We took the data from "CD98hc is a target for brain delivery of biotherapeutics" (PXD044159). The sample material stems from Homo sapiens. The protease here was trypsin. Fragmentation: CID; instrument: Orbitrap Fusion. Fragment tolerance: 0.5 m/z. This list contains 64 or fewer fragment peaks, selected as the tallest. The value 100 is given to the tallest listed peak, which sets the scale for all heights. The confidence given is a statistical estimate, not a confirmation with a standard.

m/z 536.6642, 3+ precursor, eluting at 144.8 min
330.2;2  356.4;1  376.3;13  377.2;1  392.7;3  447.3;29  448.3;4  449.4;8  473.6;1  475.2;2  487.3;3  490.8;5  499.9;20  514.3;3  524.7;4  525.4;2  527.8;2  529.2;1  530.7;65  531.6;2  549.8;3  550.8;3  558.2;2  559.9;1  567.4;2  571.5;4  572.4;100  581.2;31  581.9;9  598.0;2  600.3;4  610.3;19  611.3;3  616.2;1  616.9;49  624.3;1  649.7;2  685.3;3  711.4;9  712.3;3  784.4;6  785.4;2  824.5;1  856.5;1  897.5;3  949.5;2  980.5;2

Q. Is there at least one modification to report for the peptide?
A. Yes: a TMT 6/10/11-plex tag on the N-terminus and a TMT 6/10/11-plex tag on K11.

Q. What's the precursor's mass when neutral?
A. 1606.971 Da, which is the difference m/z − 1.00728 multiplied by 3.

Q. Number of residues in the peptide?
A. Residue count: 11.

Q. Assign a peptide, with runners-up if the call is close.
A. [TMT6plex]-EALAAVLTYAK[TMT6plex]
Estimated probability: 0.99

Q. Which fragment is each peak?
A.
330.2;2[?]  356.4;1[?]  376.3;13[y_1]  377.2;1[y_1 M+1]  392.7;3[b_6²⁺]  447.3;29[y_2]  448.3;4[y_2 M+1]  449.4;8[b_7²⁺]  473.6;1[?]  475.2;2[?]  487.3;3[?]  490.8;5[b_8-H2O²⁺]  499.9;20[b_8²⁺]  514.3;3[?]  524.7;4[?]  525.4;2[b_3-H2O]  527.8;2[?]  529.2;1[?]  530.7;65[precursor-H2O³⁺]  531.6;2[?]  549.8;3[?]  550.8;3[?]  558.2;2[?]  559.9;1[?]  567.4;2[?]  571.5;4[?]  572.4;100[b_9-H2O²⁺]  581.2;31[b_9²⁺]  581.9;9[?]  598.0;2[?]  600.3;4[?]  610.3;19[y_3]  611.3;3[y_3 M+1]  616.2;1[?]  616.9;49[b_10²⁺]  624.3;1[?]  649.7;2[?]  685.3;3[b_5]  711.4;9[y_4]  712.3;3[y_4 M+1]  784.4;6[b_6]  785.4;2[b_6 M+1]  824.5;1[y_5]  856.5;1[?]  897.5;3[b_7]  949.5;2[?]  980.5;2[?]

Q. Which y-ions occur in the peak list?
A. y1, y2, y3, y4 and y5.